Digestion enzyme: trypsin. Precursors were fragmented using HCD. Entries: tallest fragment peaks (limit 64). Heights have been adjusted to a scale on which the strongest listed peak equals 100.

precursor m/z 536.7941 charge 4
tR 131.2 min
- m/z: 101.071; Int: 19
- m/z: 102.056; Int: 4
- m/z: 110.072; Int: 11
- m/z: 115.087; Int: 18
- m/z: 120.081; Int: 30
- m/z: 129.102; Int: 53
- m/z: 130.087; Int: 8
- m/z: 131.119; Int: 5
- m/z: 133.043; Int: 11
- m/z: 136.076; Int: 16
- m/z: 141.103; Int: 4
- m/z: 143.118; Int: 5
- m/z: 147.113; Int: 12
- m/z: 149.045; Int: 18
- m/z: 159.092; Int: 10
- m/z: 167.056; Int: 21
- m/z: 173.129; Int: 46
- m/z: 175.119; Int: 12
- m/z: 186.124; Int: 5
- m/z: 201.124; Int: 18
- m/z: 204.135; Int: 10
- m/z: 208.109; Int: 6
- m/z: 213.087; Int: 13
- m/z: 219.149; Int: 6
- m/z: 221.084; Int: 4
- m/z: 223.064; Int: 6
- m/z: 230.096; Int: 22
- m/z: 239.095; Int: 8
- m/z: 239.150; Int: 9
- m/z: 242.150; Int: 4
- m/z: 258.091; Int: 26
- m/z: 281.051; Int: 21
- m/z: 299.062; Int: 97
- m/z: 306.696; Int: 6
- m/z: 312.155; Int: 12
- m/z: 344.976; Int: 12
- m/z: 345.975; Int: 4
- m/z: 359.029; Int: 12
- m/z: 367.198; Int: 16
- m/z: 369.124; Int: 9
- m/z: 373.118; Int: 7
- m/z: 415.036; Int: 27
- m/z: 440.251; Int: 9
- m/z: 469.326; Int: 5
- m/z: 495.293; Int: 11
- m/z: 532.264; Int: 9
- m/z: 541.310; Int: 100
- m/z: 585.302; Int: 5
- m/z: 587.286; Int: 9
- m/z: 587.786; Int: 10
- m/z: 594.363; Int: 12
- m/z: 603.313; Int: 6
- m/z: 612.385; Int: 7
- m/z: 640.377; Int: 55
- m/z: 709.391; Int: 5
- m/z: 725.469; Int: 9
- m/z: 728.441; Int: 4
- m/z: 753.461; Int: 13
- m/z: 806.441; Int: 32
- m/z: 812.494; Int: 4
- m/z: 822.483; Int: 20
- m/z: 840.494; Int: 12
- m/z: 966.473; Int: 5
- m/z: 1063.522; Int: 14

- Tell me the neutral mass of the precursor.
  Result 2143.147 Da; calc: (m/z − 1.00728) × 4.

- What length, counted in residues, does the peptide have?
  The peptide has 19 residues.

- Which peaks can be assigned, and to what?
  * 147.11 = y1
* 204.14 = y2
* 367.20 = y3
* 495.29 = y4
* 594.36 = y5
* 709.39 = y6
* 806.44 = y7
* 966.47 = y8
* 1063.52 = y9
* 532.26 = y9++
* 541.31 = b5
* 640.38 = b6
* 753.46 = b7
* 840.49 = b8
* 129.10 = y1-H2O
* 130.09 = y1-NH3
* 186.12 = y2-H2O
* 587.29 = y10-H2O++
* 587.79 = y10-NH3++
* 239.15 = b2-NH3
* 120.08 = b2-NH3++
* 822.48 = b8-H2O
* 612.39 = a6
* 725.47 = a7
* 312.16 = int. PDV
* 373.12 = int. C(+57.02)PD
* 440.25 = int. PDVK
* 603.31 = int. PDVKY
* 101.07 = immonium Q
* 133.04 = immonium C(cam)
* 136.08 = immonium Y

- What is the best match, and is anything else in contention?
  VRLGDVISIQPC(+57.02)PDVKYGK 0.99

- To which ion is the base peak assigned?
  You are looking at b5 at m/z 541.310, which corresponds to the first 5 residues (VRLGD), charge 1+.

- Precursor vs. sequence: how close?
  By calculation the m/z is 536.7938, which means an error of +0.6 ppm.

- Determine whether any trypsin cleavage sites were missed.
  Yes; the enzyme missed 2, after R2 and K16.

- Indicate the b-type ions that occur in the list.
  b5, b6, b7 and b8.